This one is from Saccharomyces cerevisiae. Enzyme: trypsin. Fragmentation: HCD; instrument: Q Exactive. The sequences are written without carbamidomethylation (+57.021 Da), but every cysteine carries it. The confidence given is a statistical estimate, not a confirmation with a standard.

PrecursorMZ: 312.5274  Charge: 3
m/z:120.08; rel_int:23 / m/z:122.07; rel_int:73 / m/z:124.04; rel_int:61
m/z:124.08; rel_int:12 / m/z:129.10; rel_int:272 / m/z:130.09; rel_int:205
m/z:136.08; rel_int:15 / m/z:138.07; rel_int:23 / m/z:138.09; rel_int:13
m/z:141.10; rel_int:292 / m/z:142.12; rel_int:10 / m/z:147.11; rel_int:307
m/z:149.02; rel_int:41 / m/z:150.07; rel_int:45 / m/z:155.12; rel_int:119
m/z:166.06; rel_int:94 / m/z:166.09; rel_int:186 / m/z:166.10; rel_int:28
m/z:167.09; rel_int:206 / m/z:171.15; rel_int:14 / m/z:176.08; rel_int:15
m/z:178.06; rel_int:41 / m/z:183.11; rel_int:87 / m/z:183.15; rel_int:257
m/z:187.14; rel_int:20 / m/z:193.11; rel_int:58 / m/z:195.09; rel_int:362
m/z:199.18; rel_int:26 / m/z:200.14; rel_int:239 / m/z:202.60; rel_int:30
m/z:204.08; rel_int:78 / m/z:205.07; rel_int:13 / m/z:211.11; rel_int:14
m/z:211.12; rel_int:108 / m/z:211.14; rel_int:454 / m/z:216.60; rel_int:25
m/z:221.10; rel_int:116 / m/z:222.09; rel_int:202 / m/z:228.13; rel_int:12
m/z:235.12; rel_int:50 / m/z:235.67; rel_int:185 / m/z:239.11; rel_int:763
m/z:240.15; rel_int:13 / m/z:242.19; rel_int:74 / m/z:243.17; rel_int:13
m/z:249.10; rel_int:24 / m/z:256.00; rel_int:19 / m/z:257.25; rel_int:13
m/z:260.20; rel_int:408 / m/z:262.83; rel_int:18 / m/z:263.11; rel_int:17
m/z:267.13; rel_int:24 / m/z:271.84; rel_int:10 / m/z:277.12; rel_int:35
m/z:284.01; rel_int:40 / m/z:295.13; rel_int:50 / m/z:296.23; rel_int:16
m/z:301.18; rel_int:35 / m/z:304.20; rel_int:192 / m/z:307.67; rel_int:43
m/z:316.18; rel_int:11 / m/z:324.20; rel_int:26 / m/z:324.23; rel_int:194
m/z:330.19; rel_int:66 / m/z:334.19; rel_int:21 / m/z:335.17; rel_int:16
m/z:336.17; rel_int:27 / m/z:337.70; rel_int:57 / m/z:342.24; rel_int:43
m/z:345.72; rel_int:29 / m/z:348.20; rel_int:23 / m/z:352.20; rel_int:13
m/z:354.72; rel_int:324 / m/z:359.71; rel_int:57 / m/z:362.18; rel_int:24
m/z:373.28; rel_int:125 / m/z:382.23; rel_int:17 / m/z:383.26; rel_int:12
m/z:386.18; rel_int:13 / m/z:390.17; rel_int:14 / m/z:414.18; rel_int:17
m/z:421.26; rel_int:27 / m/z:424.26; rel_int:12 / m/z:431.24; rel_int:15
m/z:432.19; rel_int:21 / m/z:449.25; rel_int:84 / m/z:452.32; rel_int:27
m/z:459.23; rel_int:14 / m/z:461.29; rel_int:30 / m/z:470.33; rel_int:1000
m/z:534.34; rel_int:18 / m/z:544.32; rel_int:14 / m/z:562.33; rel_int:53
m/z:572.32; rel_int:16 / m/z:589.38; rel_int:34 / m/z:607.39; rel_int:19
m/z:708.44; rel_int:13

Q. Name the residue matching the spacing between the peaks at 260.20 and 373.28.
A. For a gap of 113.08, the match is leucine or isoleucine (L/I), with residue mass 113.08.

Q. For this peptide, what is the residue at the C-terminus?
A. It is lysine (K).

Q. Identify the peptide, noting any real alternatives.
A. {"NITHPLLK": 0.99}

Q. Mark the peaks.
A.
m/z 470.33: y4
m/z 260.20: y2
m/z 354.72: y6²⁺
m/z 147.11: y1
m/z 129.10: y1-H2O
m/z 200.14: a2
m/z 130.09: y1-NH3
m/z 324.23: int(PLL)
m/z 304.20: y5²⁺
m/z 235.67: y4²⁺
m/z 373.28: y3
m/z 449.25: int(ITHP)
m/z 242.19: y2-H2O
m/z 461.29: int(HPLL)
m/z 345.72: y6-H2O²⁺
m/z 452.32: y4-H2O
m/z 336.17: int(THP)
m/z 348.20: int(HPL)
m/z 334.19: int(ITH-H2O)
m/z 187.14: y3²⁺
m/z 607.39: y5
m/z 211.11: b2-NH3
m/z 243.17: y2-NH3
m/z 708.44: y6
m/z 352.20: int(ITH)
m/z 228.13: b2

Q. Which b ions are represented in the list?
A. b2.